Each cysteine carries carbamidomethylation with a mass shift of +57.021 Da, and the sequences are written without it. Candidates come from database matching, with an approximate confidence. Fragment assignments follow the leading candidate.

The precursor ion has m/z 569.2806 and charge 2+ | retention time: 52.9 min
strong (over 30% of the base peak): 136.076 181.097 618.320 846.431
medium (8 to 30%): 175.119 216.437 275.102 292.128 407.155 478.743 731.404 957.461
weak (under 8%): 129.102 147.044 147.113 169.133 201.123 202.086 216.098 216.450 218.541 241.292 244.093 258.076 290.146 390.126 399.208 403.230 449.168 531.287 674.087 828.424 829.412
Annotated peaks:
175.119 → y1
290.146 → y2
403.230 → y3
531.287 → y4
618.320 → y5
731.404 → y6
846.431 → y7
292.128 → b2
407.155 → b3
828.424 → y7-H2O
829.412 → y7-NH3
957.461 → y8-NH3
478.743 → y8-H2O++
275.102 → b2-NH3
390.126 → b3-NH3
201.123 → IS internal
216.098 → SQ internal
244.093 → QD internal
136.076 → Y immonium
Proposed peptides: {"YQDISQIDR": "confident, 99%"}
Modifications: none | Elemental formula: C48H76N14O18 | Matched intensity: 80% | Backbone bonds with an ion: 7 of 8 | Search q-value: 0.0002

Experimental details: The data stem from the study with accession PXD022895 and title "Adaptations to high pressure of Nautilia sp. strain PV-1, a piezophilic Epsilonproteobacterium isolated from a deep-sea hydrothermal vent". This one is from Nautilia sp. PV-1. Proteins were proteolysed with trypsin. For these measurements the instrument was Q Exactive HF.